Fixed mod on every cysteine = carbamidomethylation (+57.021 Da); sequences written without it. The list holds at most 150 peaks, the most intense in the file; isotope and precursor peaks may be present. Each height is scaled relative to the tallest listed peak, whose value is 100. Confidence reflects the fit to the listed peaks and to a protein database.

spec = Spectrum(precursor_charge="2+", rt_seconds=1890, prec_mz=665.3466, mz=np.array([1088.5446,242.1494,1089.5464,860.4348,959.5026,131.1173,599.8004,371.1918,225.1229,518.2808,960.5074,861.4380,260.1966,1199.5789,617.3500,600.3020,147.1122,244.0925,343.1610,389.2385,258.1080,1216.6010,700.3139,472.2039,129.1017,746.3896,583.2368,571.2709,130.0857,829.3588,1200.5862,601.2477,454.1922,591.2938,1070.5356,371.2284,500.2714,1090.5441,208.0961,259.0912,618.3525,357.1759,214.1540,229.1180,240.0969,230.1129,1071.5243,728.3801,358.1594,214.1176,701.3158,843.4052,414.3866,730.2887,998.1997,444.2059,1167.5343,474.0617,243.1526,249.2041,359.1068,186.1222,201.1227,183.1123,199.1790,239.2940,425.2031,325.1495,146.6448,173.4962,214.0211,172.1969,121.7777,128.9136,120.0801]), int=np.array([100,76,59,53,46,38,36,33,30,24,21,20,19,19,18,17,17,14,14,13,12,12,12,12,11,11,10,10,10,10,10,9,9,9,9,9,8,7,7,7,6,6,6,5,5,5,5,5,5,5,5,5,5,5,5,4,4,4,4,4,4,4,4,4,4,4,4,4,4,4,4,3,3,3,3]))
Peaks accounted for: 147.1122 -> y1; 260.1966 -> y2; 389.2385 -> y3; 518.2808 -> y4; 617.3500 -> y5; 746.3896 -> y6; 860.4348 -> y7; 959.5026 -> y8; 1088.5446 -> y9; 1216.6010 -> y10; 242.1494 -> b2; 371.1918 -> b3; 129.1017 -> y1-H2O; 130.0857 -> y1-NH3; 371.2284 -> y3-H2O; 500.2714 -> y4-H2O; 728.3801 -> y6-H2O; 843.4052 -> y7-NH3; 1070.5356 -> y9-H2O; 1071.5243 -> y9-NH3; 1199.5789 -> y10-NH3; 599.8004 -> y10-H2O 2+; 225.1229 -> b2-NH3; 214.1540 -> a2; 186.1222 -> int. VN-CO; 201.1227 -> int. EV-CO; 214.1176 -> int. VN; 229.1180 -> int. EV; 230.1129 -> int. QE-CO; 240.0969 -> int. QE-H2O; 244.0925 -> int. NE; 258.1080 -> int. QE; 259.0912 -> int. EE; 325.1495 -> int. EVN-H2O; 343.1610 -> int. EVN; 357.1759 -> int. QEV; 358.1594 -> int. EVE; 472.2039 -> int. EVNE; 243.1526 -> b2 M+1; 600.3020 -> y10-H2O 2+ M+1; 618.3525 -> y5 M+1; 861.4380 -> y7 M+1; 960.5074 -> y8 M+1; 1089.5464 -> y9 M+1; 1090.5441 -> y9 M+2; 1200.5862 -> y10-NH3 M+1
Possible identities:
1. IQEVNEVEEIK	99%
Precursor mass error: -2.8 ppm
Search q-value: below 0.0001
Source protein: DNA polymerase III subunit alpha (Fjoh_1310, A5FKC9)
Protein positions: 1466-1476
Precursor neutral mass: 1328.679 Da
Order taken from the database: none

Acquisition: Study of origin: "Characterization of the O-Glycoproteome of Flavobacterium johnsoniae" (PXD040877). The sample originates from Flavobacterium johnsoniae UW101. Sample details: strain: UW101; extract: SDS-PAGE gel bands, trypsin digest. The digestion used trypsin. Measured on Orbitrap Fusion Lumos.